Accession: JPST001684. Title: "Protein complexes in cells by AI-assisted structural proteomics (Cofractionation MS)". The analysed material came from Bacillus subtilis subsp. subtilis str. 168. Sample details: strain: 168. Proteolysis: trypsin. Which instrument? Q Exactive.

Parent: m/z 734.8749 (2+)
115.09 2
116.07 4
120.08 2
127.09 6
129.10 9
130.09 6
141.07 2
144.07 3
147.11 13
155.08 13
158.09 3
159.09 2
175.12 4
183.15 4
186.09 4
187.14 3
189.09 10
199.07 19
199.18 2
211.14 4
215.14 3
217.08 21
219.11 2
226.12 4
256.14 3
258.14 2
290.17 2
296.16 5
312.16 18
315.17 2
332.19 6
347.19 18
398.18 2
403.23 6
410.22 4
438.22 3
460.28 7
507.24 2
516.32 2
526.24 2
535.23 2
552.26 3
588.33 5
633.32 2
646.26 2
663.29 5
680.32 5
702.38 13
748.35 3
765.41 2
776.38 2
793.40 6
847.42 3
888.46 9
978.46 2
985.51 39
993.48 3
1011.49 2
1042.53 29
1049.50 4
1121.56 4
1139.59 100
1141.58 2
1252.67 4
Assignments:
y1	147.11
y2	290.17
y3	347.19
y4	460.28
y6	702.38
y7	888.46
y8	985.51
y9	1042.53
y10	1139.59
y11	1252.67
b2	217.08
y1-H2O	129.10
y1-NH3	130.09
b2-H2O	199.07
b3-H2O	312.16
a2	189.09
int(PG-CO)	127.09
int(PG)	155.08
int(LP-CO)	183.15
int(TL-CO)	187.14
int(LP)	211.14
int(TL)	215.14
int(PWN)	398.18
int(PGPW)	438.22
int(PWNQ)	526.24
int(PGPWN)	552.26
int(PGPWNQ)	680.32
immonium W	159.09
Call: DTLPGPWNQIGE(me)K
Confidence: 90%
Mods: methylation on E12 | Chemical formula: C66H101N17O21 | Cleavages seen: 10 of 12 | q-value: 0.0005 | Protein: Small ribosomal subunit protein bS1 homolog (ypfD, P38494) | Location: 257-269 | Species: Bacillus subtilis | Precursor neutral mass: 1467.735 Da